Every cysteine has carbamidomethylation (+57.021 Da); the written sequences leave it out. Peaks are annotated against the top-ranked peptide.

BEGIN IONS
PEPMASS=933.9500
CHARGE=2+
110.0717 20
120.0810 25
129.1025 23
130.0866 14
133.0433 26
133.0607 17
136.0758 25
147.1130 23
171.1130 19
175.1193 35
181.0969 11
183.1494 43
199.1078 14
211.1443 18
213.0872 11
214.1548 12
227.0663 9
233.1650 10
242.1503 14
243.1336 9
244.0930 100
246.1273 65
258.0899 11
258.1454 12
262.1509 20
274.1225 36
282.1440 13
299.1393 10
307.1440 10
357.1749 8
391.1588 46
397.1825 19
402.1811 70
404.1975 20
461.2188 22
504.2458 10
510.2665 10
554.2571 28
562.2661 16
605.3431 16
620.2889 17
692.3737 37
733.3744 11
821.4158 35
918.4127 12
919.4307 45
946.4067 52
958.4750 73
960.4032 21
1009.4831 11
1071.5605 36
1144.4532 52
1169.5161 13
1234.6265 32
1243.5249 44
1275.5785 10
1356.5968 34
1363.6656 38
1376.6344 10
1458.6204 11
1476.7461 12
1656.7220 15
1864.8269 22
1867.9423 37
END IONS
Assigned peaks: 110.0717 (immonium H), 120.0810 (immonium F), 136.0758 (immonium Y), 175.1193 (y1), 227.0663 (b2-NH3), 244.0930 (b2), 391.1588 (b3), 504.2458 (b4), 605.3431 (y5), 692.3737 (y6), 821.4158 (y7), 958.4750 (y8), 1071.5605 (y9), 1234.6265 (y10), 1363.6656 (y11), 1476.7461 (y12)
What it could be:
1. DQFIEYLHESPAYVR (99%)
Modified residues: none
Molecular formula: C86H123N21O26
Calculated mass: 1865.8948 Da
Precursor mass error: -5.0 ppm
Bonds covered: 10 of 14
Species: Spodoptera frugiperda
Neutral mass: 1865.885 Da

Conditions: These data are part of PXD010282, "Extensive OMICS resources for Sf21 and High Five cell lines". Species in the dataset: Spodoptera frugiperda and Trichoplusia ni. Conditions of this sample: strain: Sf21; material: cells; extract: tryptic peptides, high pH reversed-phase prefractionated; method: MaxQuant Andromeda peak list, HCD FTMS. The digestion used trypsin. The peak lists were processed by MaxQuant, which moves fragments of known charge to their 1+ m/z.